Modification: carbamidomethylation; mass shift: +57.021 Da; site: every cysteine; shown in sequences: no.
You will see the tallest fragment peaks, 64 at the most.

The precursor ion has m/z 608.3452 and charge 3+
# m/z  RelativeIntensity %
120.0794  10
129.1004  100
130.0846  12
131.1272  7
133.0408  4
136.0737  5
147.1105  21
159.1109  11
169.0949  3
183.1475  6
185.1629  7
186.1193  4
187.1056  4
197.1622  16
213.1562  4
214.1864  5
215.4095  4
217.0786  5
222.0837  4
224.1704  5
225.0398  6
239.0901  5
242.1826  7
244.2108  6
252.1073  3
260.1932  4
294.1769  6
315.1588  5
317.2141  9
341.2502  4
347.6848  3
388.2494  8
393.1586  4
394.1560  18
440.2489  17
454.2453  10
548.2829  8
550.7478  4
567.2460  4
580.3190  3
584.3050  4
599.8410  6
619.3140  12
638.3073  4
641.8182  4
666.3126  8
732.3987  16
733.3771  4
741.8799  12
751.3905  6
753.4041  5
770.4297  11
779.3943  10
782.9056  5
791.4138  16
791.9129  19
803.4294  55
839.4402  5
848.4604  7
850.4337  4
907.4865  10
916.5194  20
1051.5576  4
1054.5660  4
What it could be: {"KIVSLDNHIALACAGLK": "99%"}
Mods: only the fixed ones | Calculated mass: 1822.0135 Da | Precursor error: +0.2 ppm | Share of listed intensity explained: 68%
What each peak is:
ion	m/z
y1-H2O	129.1004
y1-NH3	130.0846
Imm-C(cam)	133.0408
y1	147.1105
y3++	159.1109
VS-H2O internal	169.0949
IV-CO internal	185.1629
VS internal	187.1056
IV internal	213.1562
a2	214.1864
b2-H2O	224.1704
b2	242.1826
NH internal	252.1073
y2	260.1932
y3	317.2141
b3	341.2502
y4	388.2494
b8++	454.2453
y5	548.2829
y11++	584.3050
y6	619.3140
y12++	641.8182
y7	732.3987
y14++	741.8799
b7-NH3	753.4041
b7	770.4297
y15-NH3++	782.9056
y15++	791.4138
y15++ isotope	791.9129
y8	803.4294
y16-NH3++	839.4402
b8	907.4865
y9	916.5194

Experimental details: The sample derives from Arabidopsis thaliana. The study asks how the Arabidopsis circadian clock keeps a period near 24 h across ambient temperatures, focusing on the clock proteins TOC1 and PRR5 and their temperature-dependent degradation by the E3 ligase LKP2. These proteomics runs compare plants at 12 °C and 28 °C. Digested with trypsin. Note that the data were acquired on Orbitrap Exploris 480 with HCD fragmentation.